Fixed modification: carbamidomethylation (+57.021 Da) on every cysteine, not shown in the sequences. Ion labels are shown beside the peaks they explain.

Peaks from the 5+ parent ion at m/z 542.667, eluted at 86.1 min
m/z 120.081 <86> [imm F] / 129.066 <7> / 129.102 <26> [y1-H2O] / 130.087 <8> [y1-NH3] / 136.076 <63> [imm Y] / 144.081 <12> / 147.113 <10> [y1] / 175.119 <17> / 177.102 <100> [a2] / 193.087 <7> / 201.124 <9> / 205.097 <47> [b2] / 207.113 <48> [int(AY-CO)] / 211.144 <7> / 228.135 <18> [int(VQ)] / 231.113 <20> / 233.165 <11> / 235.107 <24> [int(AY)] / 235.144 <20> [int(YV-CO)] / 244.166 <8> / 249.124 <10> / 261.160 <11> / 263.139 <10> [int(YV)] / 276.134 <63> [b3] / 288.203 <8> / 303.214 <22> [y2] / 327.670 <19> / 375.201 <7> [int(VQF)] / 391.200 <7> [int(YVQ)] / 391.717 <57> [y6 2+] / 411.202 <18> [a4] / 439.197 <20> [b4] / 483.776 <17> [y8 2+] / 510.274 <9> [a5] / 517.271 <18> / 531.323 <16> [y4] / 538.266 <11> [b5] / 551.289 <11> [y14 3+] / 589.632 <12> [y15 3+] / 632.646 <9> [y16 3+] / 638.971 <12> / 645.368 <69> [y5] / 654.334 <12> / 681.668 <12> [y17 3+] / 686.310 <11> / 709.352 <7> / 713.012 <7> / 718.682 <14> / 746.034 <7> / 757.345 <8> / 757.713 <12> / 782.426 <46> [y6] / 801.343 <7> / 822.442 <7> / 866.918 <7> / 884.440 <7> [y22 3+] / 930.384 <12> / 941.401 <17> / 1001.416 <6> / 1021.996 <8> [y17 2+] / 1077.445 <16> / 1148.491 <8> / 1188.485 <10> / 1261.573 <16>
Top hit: GFAYVQFEDVRDAEDALHNLDRK picked at isotope +1
ID confidence: 90%
Alternative assignments: none close
PTMs: none | Elemental formula: C119H178N34O39 | Bond coverage: 15 of 22 | Organism: Homo sapiens | Neutral mass: 2708.299 Da (M+1 peak)

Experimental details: The origin of the sample is Homo sapiens. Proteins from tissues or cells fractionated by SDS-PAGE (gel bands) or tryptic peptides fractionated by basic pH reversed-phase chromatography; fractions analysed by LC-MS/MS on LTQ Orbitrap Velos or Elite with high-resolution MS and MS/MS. Recorded for this sample: clinical group: histologically normal; time: fetal; material: liver; extract: basic reversed-phase peptide fractionation; method: basic reversed-phase fractionation, LTQ Orbitrap Elite; fraction: 08. The peptides come from proteins digested with trypsin. MS2 fragmentation method: HCD.